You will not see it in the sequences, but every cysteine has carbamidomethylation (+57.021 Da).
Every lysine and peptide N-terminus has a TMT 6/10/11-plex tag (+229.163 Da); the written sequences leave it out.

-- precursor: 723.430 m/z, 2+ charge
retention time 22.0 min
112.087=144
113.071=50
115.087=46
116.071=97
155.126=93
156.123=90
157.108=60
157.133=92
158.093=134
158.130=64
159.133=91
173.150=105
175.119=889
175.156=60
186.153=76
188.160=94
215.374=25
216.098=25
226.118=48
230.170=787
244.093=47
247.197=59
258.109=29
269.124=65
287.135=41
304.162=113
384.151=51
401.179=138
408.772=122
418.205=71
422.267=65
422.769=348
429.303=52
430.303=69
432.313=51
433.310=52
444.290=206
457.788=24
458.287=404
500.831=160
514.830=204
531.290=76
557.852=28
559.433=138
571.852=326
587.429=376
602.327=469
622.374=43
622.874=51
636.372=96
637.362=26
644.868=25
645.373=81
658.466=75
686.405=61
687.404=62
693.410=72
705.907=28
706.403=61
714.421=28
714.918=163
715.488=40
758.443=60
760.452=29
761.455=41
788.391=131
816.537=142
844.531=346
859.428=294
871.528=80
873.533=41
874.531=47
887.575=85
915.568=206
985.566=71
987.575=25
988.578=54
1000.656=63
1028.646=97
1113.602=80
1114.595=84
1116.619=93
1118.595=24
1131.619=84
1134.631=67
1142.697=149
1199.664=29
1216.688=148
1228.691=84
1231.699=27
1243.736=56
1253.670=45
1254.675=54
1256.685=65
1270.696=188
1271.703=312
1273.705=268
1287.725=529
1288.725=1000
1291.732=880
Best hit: KAGEALNER
Probability correct: 0.99
Formula: C56[13C]8H110N16[15N]2O19; Calculated mass: 1444.8404 Da; Bonds covered: 8 of 8; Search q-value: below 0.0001; Measured neutral mass: 1444.845 Da; Residues the ladder does not order: none
Fragment matches: 112.087 = Imm-R-NH3, 157.108 = y1-H2O, 158.093 = y1-NH3, 175.119 = y1, 230.170 = whole tag, 258.109 = int(AGE), 287.135 = y2-NH3, 304.162 = y2, 401.179 = y3-NH3, 418.205 = y3, 422.769 = b4++, 458.287 = b5++, 514.830 = b6++, 531.290 = y4, 559.433 = a1, 571.852 = b7++, 587.429 = b1, 602.327 = y5, 636.372 = b8++, 658.466 = b2, 714.421 = parent-H2O++, 714.918 = parent-NH3++, 715.488 = b3, 788.391 = y7, 816.537 = a4, 844.531 = b4, 859.428 = y8, 887.575 = a5, 915.568 = b5, 1000.656 = a6, 1028.646 = b6, 1142.697 = b7

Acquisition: The sample was sourced from Mus musculus. Conditions of this sample: material: skeletal muscle. Protease: trypsin. Instrument = Q Exactive HF.